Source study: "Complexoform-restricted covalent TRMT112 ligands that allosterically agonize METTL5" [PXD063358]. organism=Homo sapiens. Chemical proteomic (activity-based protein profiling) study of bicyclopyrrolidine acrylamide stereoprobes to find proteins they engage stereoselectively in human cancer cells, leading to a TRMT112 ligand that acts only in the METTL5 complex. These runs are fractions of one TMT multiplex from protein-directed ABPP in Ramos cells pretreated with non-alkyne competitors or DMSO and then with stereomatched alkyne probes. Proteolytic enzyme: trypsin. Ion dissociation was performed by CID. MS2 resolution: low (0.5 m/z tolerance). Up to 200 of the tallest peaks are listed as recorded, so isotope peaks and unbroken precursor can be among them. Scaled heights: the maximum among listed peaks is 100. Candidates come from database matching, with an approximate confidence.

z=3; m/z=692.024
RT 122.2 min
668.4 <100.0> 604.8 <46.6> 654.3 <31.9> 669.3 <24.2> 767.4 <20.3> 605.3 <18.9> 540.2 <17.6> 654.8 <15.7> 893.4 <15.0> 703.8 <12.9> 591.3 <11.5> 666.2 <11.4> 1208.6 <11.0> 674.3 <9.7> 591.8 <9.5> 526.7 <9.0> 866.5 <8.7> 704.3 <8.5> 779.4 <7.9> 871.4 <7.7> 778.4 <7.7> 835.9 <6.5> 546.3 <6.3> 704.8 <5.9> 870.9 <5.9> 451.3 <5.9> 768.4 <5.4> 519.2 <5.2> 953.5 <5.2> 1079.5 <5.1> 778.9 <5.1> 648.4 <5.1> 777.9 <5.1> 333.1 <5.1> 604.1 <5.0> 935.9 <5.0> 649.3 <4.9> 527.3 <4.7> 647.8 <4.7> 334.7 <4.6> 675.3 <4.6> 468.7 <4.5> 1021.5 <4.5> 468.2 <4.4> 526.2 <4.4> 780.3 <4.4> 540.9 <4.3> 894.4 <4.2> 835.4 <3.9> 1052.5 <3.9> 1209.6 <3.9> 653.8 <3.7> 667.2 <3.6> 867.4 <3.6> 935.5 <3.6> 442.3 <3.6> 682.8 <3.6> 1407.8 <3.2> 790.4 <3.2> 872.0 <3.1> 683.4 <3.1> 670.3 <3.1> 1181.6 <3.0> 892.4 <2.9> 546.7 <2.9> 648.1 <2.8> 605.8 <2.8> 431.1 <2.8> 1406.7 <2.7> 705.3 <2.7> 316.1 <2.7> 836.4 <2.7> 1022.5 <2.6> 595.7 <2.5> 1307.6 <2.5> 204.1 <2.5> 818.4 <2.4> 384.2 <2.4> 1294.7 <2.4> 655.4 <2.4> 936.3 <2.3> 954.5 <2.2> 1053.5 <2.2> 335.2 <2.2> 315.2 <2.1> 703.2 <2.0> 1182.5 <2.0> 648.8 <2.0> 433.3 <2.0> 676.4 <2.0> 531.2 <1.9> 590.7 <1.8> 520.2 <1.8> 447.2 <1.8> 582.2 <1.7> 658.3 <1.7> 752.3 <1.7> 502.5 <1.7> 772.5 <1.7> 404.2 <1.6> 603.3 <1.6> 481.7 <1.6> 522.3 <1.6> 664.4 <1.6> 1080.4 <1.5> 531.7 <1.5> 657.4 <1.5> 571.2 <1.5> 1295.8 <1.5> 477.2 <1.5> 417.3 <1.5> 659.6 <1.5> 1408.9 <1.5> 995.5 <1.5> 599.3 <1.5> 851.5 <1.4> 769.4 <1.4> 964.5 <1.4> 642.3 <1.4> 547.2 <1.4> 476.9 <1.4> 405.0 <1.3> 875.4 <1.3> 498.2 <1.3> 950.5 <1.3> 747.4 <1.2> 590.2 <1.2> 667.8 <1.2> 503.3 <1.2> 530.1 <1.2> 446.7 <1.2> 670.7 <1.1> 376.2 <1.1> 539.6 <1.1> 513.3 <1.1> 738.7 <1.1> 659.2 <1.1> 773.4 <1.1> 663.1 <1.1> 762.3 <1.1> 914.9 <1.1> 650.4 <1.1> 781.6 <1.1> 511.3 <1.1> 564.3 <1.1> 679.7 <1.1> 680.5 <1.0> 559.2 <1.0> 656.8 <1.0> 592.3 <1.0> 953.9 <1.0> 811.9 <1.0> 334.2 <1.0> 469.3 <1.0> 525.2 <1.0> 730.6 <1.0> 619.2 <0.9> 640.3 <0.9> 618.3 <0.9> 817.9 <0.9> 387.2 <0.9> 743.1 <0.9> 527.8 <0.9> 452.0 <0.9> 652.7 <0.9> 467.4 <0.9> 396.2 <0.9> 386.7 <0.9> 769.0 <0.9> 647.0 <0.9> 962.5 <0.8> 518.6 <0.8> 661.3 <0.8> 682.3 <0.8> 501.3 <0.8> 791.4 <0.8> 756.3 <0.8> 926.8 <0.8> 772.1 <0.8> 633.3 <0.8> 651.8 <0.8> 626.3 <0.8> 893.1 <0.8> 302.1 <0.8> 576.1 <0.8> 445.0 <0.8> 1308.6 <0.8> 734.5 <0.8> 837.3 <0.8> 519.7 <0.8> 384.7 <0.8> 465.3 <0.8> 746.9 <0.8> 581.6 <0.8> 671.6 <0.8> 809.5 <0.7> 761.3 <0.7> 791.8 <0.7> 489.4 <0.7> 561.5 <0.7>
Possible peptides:
#1 (+304.21)-QLCEDWEVVPEPVAR, probability 99%
Modifications: a TMTpro tag on the N-terminus; Chemical formula: C86[13C]7H145N21[15N]2O28S; Cleavages seen: 8 of 14; Organism: Homo sapiens; Neutral mass: 2073.050 Da; Order not fixed by the main ion series: Q1-L2, C3-E4, P10-E11, P12-R15
Labelled peaks:
y6: 668.4
b7++: 604.8
b8++: 654.3
y6 13C: 669.3
y7: 767.4
b6++: 540.2
b5: 893.4
b9++: 703.8
y10++: 591.3
b7: 1208.6
y8: 866.5
b4: 778.4
b2: 546.3
y7 13C: 768.4
b6: 1079.5
b5 13C: 894.4
b7 13C: 1209.6
y8 13C: 867.4
y4: 442.3
y10: 1181.6
b9: 1406.7
b8: 1307.6
y7++: 384.2
y10 13C: 1182.5
b6 13C: 1080.4
b8 13C: 1308.6